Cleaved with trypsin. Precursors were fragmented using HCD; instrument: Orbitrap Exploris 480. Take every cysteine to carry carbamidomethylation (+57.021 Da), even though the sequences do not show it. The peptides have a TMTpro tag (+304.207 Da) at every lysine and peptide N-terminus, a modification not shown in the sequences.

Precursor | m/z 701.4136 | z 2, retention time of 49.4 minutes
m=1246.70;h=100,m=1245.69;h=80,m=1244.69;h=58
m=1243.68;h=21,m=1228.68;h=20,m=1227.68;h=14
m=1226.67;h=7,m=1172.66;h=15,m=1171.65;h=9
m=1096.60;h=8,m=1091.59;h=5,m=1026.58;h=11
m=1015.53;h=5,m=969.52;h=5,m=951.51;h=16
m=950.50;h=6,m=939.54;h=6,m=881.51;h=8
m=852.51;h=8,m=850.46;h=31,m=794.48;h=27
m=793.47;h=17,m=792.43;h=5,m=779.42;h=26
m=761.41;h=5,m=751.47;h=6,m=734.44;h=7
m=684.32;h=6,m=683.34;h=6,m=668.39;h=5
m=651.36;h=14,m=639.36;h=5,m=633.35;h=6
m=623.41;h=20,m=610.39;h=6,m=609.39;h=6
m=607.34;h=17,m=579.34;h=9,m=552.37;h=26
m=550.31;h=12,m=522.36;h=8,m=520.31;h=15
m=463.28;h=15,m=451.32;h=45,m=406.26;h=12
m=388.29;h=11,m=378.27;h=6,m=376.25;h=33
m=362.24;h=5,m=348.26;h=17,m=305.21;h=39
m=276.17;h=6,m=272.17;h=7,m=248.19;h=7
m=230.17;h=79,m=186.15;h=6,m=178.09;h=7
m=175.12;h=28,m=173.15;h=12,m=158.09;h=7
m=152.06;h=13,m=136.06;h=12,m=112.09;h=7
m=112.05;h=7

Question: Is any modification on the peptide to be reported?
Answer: Negative.

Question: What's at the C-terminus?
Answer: Lysine, symbol K.

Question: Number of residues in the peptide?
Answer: The peptide has 8 residues.

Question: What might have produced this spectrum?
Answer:
- ASSTQATK | 0.99

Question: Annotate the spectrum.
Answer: intact tag at 305.21 | a(1) at 348.26 | b(1) at 376.25 | y(1) at 451.32 | b(2) at 463.28 | b(3) at 550.31 | y(2) at 552.37 | y(3) at 623.41 | b(4)-H2O at 633.35 | b(4) at 651.36 | y(4)-NH3 at 734.44 | y(4) at 751.47 | b(5)-H2O at 761.41 | b(5) at 779.42 | b(6) at 850.46 | y(5) at 852.51 | y(6) at 939.54 | b(7) at 951.51 | y(7) at 1026.58

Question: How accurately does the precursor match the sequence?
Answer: The expected m/z is 701.4133, making the error +0.4 ppm.

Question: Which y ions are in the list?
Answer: y1, y2, y3, y4, y5, y6 and y7.